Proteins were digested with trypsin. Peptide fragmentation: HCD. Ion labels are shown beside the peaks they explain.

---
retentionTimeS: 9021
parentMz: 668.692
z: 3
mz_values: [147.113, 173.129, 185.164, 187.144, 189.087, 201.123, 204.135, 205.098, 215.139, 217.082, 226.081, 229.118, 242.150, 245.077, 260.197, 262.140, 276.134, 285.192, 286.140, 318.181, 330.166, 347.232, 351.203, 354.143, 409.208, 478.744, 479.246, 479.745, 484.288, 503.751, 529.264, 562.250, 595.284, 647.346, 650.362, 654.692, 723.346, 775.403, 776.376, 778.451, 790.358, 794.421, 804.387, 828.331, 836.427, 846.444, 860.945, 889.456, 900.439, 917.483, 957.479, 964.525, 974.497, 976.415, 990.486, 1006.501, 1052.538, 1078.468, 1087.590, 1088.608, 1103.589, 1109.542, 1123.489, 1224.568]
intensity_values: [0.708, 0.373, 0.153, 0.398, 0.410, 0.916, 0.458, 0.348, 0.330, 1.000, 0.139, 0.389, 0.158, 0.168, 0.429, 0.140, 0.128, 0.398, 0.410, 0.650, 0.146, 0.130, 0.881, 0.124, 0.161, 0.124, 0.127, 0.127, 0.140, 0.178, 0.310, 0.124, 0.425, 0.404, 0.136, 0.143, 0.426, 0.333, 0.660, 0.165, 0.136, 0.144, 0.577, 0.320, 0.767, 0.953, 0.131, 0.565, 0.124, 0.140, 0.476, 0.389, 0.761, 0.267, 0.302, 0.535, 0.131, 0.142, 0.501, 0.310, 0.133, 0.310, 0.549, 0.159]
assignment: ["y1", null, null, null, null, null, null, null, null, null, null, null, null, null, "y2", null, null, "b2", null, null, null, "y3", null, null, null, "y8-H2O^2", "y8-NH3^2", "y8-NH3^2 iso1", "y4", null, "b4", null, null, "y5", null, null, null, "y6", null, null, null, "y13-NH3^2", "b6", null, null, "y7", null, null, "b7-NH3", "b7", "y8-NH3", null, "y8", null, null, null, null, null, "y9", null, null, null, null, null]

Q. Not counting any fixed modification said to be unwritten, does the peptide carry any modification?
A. Yes, the peptide bears carbamylation on the N-terminus.

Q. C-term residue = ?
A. Lysine (K).

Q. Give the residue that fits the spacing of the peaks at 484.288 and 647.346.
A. The observed gap, 163.058, agrees with the residue mass of tyrosine (Y), 163.063.

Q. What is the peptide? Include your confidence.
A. [+43.0058]-IKDEFQLLQAQYHSLK
Reliability: 0.99

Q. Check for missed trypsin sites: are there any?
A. 1, after K2.

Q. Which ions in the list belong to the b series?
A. b2, b4, b6 and b7.